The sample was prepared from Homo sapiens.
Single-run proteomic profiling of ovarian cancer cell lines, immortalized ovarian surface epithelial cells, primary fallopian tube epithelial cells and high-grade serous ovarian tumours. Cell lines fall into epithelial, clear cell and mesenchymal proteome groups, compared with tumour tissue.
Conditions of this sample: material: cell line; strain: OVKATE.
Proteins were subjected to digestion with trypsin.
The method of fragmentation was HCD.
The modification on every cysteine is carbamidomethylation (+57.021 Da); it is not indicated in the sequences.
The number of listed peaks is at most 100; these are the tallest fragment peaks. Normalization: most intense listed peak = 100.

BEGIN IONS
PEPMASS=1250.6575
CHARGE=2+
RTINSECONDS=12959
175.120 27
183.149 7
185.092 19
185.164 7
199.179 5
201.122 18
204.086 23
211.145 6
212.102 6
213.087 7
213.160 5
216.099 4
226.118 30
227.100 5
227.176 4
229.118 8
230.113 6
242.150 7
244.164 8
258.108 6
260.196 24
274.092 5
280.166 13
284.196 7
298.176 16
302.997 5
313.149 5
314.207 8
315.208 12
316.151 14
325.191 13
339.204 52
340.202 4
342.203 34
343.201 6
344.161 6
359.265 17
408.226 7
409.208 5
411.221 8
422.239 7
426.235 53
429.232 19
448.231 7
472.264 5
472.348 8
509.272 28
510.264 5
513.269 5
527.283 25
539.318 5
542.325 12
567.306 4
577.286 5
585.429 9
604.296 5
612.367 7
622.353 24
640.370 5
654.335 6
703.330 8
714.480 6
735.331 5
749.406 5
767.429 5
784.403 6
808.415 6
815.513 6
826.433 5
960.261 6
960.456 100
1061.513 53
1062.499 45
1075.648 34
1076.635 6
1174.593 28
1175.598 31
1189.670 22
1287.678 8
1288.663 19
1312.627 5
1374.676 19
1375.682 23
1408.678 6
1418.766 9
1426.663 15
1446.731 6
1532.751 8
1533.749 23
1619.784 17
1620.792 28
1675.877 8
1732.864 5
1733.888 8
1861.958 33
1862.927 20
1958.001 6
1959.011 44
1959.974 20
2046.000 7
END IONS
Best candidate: LDIISPQLSSASLLTPQ[Deamidated]SAECLR (70%); LDIISPQLSSASLLTPQSAECLR selected as M+1 (25%)
Species: Homo sapiens | Neutral mass: 2499.300 Da
Annotated peaks (best match): 175.120 -> y1; 201.122 -> a2; 229.118 -> b2; 280.166 -> internal ISP-18; 298.176 -> internal ISP; 313.149 -> internal SPQ; 314.207 -> a3; 339.204 -> internal PQL; 342.203 -> b3; 426.235 -> internal ISPQ; 429.232 -> internal DIIS; 448.231 -> y3; 513.269 -> internal PQLSS; 542.325 -> b5; 577.286 -> y4; 735.331 -> y6; 749.406 -> b7-18; 767.429 -> b7; 1062.499 -> y9; 1288.663 -> y11; 1375.682 -> y12; 1446.731 -> y13; 1533.749 -> y14; 1620.792 -> y15; 1733.888 -> y16; 1861.958 -> y17; 1959.011 -> y18; 2046.000 -> y19